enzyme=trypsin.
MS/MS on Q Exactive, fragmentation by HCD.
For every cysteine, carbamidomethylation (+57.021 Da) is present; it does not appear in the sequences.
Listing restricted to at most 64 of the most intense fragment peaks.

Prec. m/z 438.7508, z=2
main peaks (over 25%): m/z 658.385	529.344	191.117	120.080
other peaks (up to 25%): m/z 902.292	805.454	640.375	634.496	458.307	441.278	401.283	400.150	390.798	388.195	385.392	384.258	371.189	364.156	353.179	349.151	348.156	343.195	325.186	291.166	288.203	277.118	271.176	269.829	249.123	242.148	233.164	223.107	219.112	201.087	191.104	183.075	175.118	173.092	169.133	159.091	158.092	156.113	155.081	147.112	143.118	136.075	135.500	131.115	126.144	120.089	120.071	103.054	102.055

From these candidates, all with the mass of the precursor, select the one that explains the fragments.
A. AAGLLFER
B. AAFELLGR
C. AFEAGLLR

The answer is C. Matching b and y ions: 2 for A, 3 for B and 9 for C.

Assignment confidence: very strong
Explained peaks: E immonium at 102.06 | F immonium at 120.08 | y1-NH3 at 158.09 | EA-CO internal at 173.09 | y1 at 175.12 | EA-H2O internal at 183.08 | a2 at 191.12 | EA internal at 201.09 | b2 at 219.11 | AGL internal at 242.15 | FE-CO internal at 249.12 | y2-NH3 at 271.18 | FE internal at 277.12 | y2 at 288.20 | b3 at 348.16 | EAGL internal at 371.19 | y3-NH3 at 384.26 | y3 at 401.28 | y4-NH3 at 441.28 | y4 at 458.31 | y5 at 529.34 | y6-H2O at 640.38 | y6 at 658.39 | y7 at 805.45